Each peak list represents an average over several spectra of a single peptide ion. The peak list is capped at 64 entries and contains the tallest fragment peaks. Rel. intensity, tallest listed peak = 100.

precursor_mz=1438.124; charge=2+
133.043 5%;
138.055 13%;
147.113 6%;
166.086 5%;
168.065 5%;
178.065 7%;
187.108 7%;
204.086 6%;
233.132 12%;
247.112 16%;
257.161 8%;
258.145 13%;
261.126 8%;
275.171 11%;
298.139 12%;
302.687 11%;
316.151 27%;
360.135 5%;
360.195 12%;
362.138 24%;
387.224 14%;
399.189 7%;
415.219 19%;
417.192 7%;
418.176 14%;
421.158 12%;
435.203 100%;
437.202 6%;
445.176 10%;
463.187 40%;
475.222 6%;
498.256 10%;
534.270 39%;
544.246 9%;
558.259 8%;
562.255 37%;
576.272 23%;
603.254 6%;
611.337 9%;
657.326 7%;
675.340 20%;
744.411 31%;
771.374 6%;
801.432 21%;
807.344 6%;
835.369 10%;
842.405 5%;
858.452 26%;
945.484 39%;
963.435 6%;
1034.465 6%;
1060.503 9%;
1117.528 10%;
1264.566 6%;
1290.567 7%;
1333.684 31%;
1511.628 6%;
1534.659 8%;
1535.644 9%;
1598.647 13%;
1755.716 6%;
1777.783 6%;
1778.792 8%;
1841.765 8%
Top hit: VTDVM(ox)IC(cam)AGASGVSSC(cam)M(ox)GDSGGPLVC(cam)QK
Conf.: high, 99%
Calculated mass: 2874.2326 Da
Share of listed intensity explained: 80%
Order not shown by the fragments: V1-D3, A8-G9, S11-S14, S15-C16, P23-L24
Assigned peaks: y3 at 435.203, internal TDVM(ox) at 463.187, y4 at 534.270, y9 at 945.484, b5 at 562.255, y6 at 744.411, b3 at 316.151, y8 at 858.452, internal DVM(ox) at 362.138, y7 at 801.432, b6 at 675.340, b4 at 415.219, internal VM(ox) at 247.112, y3-NH3 at 418.176, a4 at 387.224, y2-NH3 at 258.145, internal M(ox)I-CO at 233.132, b3-H2O at 298.139, internal M(ox)IC(cam) at 421.158, internal VM(ox)I at 360.195, y2 at 275.171, y11 at 1117.528, b5-CH4SO at 498.256, b7 at 835.369, b6-CH4SO at 611.337, b5-H2O at 544.246, y10 at 1060.503, y15-CH4SO M+1 at 1535.644, y15-CH4SO at 1534.659, internal M(ox)I at 261.126, y2-H2O at 257.161, y18-CH4SO M+1 at 1778.792, y3-H2O at 417.192, internal VS at 187.108, b6-H2O at 657.326, b10 at 1034.465, b7-CH4SO at 771.374, b9 at 963.435, internal DVM(ox)I at 475.222, y1 at 147.113, y14 at 1511.628, y18-CH4SO at 1777.783, y12 at 1264.566, internal C(cam)AGA at 360.135, C(cam) immonium at 133.043, b8-CH4SO at 842.405

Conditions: The sample was sourced from Escherichia coli. Fragmentation method: HCD.